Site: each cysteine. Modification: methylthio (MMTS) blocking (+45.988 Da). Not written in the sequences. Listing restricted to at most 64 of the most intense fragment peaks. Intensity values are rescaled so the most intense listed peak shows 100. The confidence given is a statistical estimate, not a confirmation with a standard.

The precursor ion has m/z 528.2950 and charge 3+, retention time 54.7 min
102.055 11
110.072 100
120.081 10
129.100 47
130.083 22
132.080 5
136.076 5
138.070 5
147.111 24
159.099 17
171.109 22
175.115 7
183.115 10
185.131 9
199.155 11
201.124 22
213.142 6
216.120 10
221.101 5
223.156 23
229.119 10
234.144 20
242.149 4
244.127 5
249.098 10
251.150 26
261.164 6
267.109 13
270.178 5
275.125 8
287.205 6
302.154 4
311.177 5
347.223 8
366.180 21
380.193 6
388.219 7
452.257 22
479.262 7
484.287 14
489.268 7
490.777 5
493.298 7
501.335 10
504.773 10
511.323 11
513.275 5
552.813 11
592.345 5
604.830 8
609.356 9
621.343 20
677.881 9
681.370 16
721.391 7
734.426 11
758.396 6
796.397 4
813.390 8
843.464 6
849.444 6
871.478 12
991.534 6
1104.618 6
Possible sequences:
  VEHLLEQIHHISK (confidence 99%)
Modified residues: none
Molecular formula: C71H115N21O20
Monoisotopic mass: 1581.8627 Da
Precursor mass error: +0.3 ppm
Matched intensity: 57%
Bond coverage: 11 of 12
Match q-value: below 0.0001
Precursor neutral mass: 1581.863 Da
Residues the ladder does not order: V1-E2
Annotation:
102.055,Imm-E
110.072,Imm-H
147.111,y1
201.124,a2
223.156,int HL-CO
229.119,b2
234.144,y2
242.149,int QI
249.098,int EH-H2O
251.150,int HL
267.109,int EH
275.125,int HH
311.177,y5++
347.223,y3
366.180,b3
380.193,int EHL
452.257,y11+++
479.262,b4
484.287,y4
552.813,y9++
592.345,b5
609.356,y10++
621.343,y5
677.881,y11++
721.391,b6
734.426,y6
849.444,b7
991.534,y8
1104.618,y9

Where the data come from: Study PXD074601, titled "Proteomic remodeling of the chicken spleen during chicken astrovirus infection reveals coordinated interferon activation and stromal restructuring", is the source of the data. The sample analysed here came from Gallus gallus. The study asks how chicken astrovirus infection, linked to white chick syndrome, changes the spleen proteome. Twenty-one-day-old specific-pathogen-free White Leghorn chickens were orally infected with the virus or given PBS, and spleens taken 4 days later were compared by label-free quantitative proteomics and integrated with earlier RNA-seq data. Proteolysis was carried out with trypsin. Acquired on Q Exactive.